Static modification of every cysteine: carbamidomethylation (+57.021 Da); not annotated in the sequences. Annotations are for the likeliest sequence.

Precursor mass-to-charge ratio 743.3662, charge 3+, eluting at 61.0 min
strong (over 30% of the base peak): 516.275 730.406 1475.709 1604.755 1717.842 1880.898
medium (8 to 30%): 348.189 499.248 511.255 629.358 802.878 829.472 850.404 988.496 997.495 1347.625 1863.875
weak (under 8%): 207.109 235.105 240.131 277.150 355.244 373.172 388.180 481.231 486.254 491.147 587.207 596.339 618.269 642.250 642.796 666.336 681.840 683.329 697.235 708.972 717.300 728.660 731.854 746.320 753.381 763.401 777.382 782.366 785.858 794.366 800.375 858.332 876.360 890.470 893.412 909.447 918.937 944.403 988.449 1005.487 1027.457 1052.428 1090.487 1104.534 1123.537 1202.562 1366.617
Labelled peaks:
y5 516.275
y6 629.358
y7 730.406
y8 829.472
y10 1104.534
y12 1347.625
y13 1475.709
y14 1604.755
y14^2 802.878
y15 1717.842
y17^2 997.495
b2 235.105
b3 348.189
b4 511.255
b6 753.381
b13^2 800.375
b16 1880.898
y5-NH3 499.248
y9-H2O^2 486.254
y14-NH3^2 794.366
y15-H2O^2 850.404
y17-H2O^2 988.496
b16-NH3 1863.875
a2 207.109
int. EKD 373.172
Assignment: SFLYLEKDQDCVTLPANSK (confidence 50%); alternatively SFLYIEKDQDCVTLPANSK (confidence 50%)
The I/L forms fit the peaks equally well.
Measured neutral mass: 2227.077 Da

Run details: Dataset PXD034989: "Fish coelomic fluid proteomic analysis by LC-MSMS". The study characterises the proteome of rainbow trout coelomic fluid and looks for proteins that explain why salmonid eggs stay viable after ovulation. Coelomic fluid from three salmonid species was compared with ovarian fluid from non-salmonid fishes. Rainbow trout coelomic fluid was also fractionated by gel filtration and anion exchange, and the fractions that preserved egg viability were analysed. The proteins underwent trypsin digestion. MS/MS acquired on timsTOF Pro.